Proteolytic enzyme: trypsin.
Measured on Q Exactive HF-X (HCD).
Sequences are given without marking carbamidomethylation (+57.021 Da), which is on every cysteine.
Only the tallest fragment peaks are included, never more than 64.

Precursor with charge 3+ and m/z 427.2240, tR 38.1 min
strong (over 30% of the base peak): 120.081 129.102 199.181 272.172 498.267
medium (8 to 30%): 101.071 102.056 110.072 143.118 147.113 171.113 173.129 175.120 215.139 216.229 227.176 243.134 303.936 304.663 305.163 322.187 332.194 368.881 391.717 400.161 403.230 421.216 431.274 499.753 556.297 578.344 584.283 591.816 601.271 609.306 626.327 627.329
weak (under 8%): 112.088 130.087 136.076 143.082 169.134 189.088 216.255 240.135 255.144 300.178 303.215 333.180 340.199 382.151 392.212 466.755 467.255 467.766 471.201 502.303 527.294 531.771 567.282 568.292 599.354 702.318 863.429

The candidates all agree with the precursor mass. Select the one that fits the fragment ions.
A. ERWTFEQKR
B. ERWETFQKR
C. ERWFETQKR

B - ERWETFQKR. Looking at matched b and y ions, we get 3 for A, 7 for B and 3 for C.

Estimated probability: 0.99
What each peak is: immonium Q = 101.071 | a1 = 102.056 | immonium R-NH3 = 112.088 | immonium F = 120.081 | y1 = 175.120 | y2 = 303.215 | y5 2+ = 340.199 | precursor-H2O 3+ = 421.216 | y3 = 431.274 | y4 = 578.344 | b4 = 601.271 | b5 = 702.318